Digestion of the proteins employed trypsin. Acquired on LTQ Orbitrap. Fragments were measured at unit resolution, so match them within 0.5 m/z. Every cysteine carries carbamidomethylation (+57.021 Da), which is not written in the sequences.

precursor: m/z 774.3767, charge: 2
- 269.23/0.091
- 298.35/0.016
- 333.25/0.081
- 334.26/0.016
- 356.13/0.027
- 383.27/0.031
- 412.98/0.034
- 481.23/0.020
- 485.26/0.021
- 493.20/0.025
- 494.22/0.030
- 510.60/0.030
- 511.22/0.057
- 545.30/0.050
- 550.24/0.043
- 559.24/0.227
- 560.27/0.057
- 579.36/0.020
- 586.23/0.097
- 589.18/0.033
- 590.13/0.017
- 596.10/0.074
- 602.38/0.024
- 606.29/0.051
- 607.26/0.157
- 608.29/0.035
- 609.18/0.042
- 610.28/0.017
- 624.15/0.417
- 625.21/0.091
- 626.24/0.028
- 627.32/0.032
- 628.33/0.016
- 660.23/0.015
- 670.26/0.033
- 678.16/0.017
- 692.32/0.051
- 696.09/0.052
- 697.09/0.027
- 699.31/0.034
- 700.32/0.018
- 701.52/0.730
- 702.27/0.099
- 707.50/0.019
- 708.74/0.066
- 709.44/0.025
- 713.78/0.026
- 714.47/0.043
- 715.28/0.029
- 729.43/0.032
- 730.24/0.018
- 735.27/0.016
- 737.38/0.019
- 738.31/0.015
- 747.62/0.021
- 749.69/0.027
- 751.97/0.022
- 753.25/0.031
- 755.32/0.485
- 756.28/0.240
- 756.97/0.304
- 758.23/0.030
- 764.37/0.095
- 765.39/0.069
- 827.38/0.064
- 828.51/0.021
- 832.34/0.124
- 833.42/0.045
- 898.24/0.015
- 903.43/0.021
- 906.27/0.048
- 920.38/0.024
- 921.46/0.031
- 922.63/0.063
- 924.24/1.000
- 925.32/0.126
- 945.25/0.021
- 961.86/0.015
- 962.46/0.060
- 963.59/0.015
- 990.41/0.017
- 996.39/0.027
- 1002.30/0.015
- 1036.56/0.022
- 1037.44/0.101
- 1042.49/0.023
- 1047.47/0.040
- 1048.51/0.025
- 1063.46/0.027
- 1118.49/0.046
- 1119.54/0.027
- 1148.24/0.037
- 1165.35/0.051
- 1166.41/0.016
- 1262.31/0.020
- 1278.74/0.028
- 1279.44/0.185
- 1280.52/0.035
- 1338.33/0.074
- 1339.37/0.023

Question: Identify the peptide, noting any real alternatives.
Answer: MHNQIPQITCDGK[+6.0201] (firm, 99%)

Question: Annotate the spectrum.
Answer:
485.26	y4
586.23	y5
699.31	y6
827.38	y7
924.24	y8
1037.44	y9
1165.35	y10
1279.44	y11
269.23	b2
511.22	b4
624.15	b5
962.46	b8
1063.46	b9
906.27	y8-H2O
493.20	b4-H2O
494.22	b4-NH3
606.29	b5-H2O
607.26	b5-NH3
832.34	b7-NH3
608.29	b5-NH3 13C
625.21	b5 13C
700.32	y6 13C
828.51	y7 13C
833.42	b7-NH3 13C
925.32	y8 13C
963.59	b8 13C
1166.41	y10 13C
1280.52	y11 13C

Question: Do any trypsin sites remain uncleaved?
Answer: Missed sites: 0.

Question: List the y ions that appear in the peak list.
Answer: y4, y5, y6, y7, y8, y9, y10 and y11.